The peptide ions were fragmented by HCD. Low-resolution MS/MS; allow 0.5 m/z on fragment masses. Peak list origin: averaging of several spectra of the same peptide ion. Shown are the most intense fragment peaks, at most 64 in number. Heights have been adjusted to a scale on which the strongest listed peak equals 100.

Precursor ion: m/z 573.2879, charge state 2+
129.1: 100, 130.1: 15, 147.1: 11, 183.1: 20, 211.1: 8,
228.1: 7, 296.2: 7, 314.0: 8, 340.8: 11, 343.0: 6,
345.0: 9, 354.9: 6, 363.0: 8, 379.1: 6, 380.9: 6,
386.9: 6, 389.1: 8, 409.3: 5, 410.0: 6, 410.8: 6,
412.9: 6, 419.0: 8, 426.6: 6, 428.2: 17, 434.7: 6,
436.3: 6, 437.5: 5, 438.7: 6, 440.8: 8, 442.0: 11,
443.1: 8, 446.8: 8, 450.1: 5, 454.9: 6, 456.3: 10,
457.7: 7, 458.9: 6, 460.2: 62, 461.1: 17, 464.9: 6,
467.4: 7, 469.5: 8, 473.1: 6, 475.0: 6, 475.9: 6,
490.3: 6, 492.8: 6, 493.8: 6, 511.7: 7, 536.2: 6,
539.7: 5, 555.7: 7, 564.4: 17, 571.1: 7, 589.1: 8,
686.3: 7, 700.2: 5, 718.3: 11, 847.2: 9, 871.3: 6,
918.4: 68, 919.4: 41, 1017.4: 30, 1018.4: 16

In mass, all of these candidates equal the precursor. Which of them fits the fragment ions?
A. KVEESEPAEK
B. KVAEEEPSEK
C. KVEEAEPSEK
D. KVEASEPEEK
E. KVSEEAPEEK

Answer: B
b and y ion matches: 5 for A, 11 for B, 8 for C, 7 for D and 5 for E.

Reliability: 99%
Assignments:
y1+ 147.1
y3+ 363.0
y4+ 460.2
y5+ 589.1
y6+ 718.3
y7+ 847.2
y8+ 918.4
y9+ 1017.4
b2+ 228.1
b4+ 428.2
b6+ 686.3
y1-H2O+ 129.1
y5-H2O+ 571.1
y6-H2O+ 700.2
b2-NH3+ 211.1
parent-H2O++ 564.4
y4+ iso1 461.1
y8+ iso1 919.4
y9+ iso1 1018.4